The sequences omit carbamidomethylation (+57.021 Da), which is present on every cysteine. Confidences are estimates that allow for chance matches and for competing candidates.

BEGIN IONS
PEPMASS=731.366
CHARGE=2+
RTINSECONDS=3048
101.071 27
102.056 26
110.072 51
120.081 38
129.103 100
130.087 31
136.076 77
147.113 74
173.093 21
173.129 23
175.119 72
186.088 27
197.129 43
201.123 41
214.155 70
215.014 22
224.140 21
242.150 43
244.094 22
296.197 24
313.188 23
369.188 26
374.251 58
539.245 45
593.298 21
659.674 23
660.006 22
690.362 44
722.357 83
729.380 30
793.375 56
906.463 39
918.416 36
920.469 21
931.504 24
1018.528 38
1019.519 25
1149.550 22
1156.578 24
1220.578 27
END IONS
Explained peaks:
- y1+ +K, 147.11
- y5+, 593.30
- y7+ +AE, 793.38
- y8+ +I, 906.46
- y10+ +NE, 1149.55
- y11+ +A, 1220.58
- b2+ +QL, 242.15
- b3+ +A, 313.19
- y1-H2O+, 129.10
- y1-NH3+, 130.09
- y7-CH4SO+, 729.38
- b2-H2O+, 224.14
- b5-NH3+, 539.25
- a1+, 101.07
- a2+, 214.16
- precursor-H2O++, 722.36
- immonium E, 102.06
Candidate: QLANEIAEEM(ox)GLK - near certain
Elemental formula: C61H104N16O23S; Calculated mass: 1460.7181 Da; Intensity explained: 48%; Cleavages seen: 6 of 12; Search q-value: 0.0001; Measured neutral mass: 1460.717 Da; Order not fixed by the main ion series: Q1-L2, N4-E5, A7-E8, E9-L12

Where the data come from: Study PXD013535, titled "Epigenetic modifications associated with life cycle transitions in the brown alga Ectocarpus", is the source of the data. The sample material stems from Ectocarpus siliculosus. Conditions of this sample: strain: Ec32; material: histones from isolated nuclei; extract: acid-extracted histones, SDS-PAGE gel band, protease digest. Proteins were cut into peptides with trypsin. The spectra come from Q Exactive HF-X, and fragmentation was by HCD.